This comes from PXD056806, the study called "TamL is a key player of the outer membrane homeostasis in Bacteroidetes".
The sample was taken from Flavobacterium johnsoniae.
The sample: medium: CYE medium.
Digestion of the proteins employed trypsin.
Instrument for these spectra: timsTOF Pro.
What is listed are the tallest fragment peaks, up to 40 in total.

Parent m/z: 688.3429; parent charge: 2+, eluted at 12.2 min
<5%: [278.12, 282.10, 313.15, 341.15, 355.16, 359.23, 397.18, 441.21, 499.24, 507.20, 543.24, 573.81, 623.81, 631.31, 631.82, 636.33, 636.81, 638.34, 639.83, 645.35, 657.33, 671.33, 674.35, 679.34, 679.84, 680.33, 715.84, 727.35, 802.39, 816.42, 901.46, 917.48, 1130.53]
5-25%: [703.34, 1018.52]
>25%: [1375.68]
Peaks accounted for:
ion	m/z
precursor	1375.68
y10	1018.52
y7	703.34
precursor-NH3 2+	679.84
y8	816.42
y9	917.48
y11 2+	573.81
precursor-H2O 2+	679.34
b7	802.39
b5-NH3	543.24
b3-NH3	341.15
b11	1130.53
b4-H2O	441.21
Call: NDKTTLEAGAEAR (99%)
Formula: C55H94N18O23; Monoisotopic mass: 1374.6739 Da; Precursor mass error: -1.9 ppm; Cleavages seen: 7 of 12; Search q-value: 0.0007; Species: Flavobacterium johnsoniae; Specificity: one end was not made by the enzyme